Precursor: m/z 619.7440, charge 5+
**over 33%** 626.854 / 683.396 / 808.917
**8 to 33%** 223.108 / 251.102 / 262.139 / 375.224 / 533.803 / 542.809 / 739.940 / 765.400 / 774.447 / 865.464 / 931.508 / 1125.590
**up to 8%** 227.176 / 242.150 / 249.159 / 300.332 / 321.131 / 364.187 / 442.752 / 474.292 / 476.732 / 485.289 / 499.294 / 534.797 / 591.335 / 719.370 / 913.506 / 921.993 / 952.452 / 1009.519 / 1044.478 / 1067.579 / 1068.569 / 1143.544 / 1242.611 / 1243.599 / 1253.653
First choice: RRELLESISPALLSYLQGHTQEVVLDK
Conf.: 0.99
Also possible: none
Calculated mass: 3093.6822 Da
Precursor error: +0.4 ppm
Order not shown by the fragments: R1-S7, Y15-L16, T20-V23, D26-K27
Identified fragments: 223.11 int SY-CO, 227.18 int LL, 242.15 int LQ, 251.10 int SY, 262.14 y2+, 364.19 int LSY, 375.22 y3+, 442.75 b7++, 474.29 y4+, 499.29 b8++, 533.80 b9-H2O++, 542.81 b9++, 591.34 b10++, 626.85 b11++, 683.40 b12++, 739.94 b13++, 765.40 y13++, 774.45 b14-H2O++, 808.92 y14++, 865.46 y15++, 913.51 y8-H2O+, 931.51 y8+, 1067.58 b9-NH3+, 1068.57 y9+, 1125.59 y10+, 1253.65 y11+

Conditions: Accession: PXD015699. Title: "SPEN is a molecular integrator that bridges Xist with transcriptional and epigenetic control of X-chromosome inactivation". The sample analysed here came from Mus musculus. Sample details: material: nuclear extract; extract: GFP-trap immunoprecipitate. Digest: trypsin. Recorded with HCD fragmentation (instrument: Q Exactive HF-X).